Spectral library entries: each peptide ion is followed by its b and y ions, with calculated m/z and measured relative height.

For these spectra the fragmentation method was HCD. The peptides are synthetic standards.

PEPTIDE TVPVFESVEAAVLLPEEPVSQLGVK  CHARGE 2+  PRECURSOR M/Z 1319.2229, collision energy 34
[147.1128,104] y1 / [201.1234,133] b2 / [298.1761,63] b3 /
[416.2867,79] y4 / [631.3774,228] y6 / [827.4985,404] y8 /
[956.5411,127] y9 / [1130.5729,68] b11 / [1182.6365,999] y11 /
[1295.7206,304] y12 / [1408.8046,168] y13 / [1507.8730,95] y14

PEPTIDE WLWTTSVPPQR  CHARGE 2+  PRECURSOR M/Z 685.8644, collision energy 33
[175.1190,712] y1 / [300.1707,999] b2 / [303.1775,140] y2 /
[443.2431,556] y8(2+) / [486.2500,93] b3 / [497.2831,375] y4 /
[683.3835,96] y6 / [784.4312,106] y7 / [885.4789,230] y8 /
[1071.5582,135] y9

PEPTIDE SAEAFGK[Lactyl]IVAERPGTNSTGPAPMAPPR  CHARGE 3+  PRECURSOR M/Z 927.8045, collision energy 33
[159.0764,284] b2 / [175.1190,44] y1 / [272.1717,16] y2 /
[288.1190,334] b3 / [334.6811,33] y6(2+) / [359.1561,218] b4 /
[369.2245,135] y3 / [440.2616,51] y4 / [506.2245,62] b5 /
[563.2460,22] b6 / [571.3021,19] y5 / [668.3549,131] y6 /
[725.8590,37] y15(2+) / [739.3920,17] y7 / [763.3621,63] b7 /
[803.9095,195] y16(2+) / [836.4447,99] y8 / [868.4308,156] y17(2+) /
[876.4462,27] b8 / [893.4662,143] y9 / [903.9494,487] y18(2+) /
[944.9736,49] b18(2+) / [953.4836,765] y19(2+) / [975.5146,11] b9 /
[994.5139,52] y10 / [1010.0256,722] y20(2+) / [1081.5459,47] y11 /
[1110.0837,251] y21(2+) / [1138.5945,999] y22(2+) / [1195.5889,34] y12 /
[1212.1287,453] y23(2+) / [1247.6472,168] y24(2+) / [1296.6365,13] y13 /
[1304.1472,16] b26(2+) / [1312.1685,38] y25(2+) / [1331.6954,43] b12 /
[1353.6580,13] y14 / [1450.7107,150] y15